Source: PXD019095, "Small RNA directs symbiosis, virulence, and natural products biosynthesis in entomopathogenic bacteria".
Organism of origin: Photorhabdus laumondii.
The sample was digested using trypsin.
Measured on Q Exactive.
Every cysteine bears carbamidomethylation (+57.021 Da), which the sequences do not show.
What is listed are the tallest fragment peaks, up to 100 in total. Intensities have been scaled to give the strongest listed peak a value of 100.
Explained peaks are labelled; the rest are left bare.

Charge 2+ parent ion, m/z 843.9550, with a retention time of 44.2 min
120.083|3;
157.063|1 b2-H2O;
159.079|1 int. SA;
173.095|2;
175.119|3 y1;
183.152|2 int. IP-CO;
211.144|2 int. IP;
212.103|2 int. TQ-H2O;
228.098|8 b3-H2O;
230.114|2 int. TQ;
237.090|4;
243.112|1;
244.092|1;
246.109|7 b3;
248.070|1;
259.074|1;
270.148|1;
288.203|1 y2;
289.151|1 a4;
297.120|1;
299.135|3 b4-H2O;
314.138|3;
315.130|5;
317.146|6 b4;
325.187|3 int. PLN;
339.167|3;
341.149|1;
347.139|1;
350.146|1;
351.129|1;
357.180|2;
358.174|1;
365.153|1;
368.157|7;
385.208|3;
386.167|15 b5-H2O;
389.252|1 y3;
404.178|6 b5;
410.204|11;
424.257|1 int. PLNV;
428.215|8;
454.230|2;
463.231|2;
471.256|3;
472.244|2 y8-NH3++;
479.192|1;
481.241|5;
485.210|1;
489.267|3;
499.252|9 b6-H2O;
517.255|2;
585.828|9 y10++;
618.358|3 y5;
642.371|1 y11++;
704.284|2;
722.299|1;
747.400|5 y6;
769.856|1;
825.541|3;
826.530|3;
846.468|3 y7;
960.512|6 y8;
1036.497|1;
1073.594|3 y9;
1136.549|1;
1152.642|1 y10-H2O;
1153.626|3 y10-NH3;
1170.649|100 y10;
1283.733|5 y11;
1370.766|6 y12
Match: SSAASIPLNVETQTLR (confidence 99%)
Modifications: none
Elemental formula: C71H123N21O26
Monoisotopic mass: 1685.8948 Da
Precursor error: +0.4 ppm
Matched intensity: 70%
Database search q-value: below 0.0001
Protein: Cation:dicarboxylase symporter family transporter (GPY51_20555, A0A6L9JTX7)
Taxon: Photorhabdus laumondii
Neutral mass: 1685.895 Da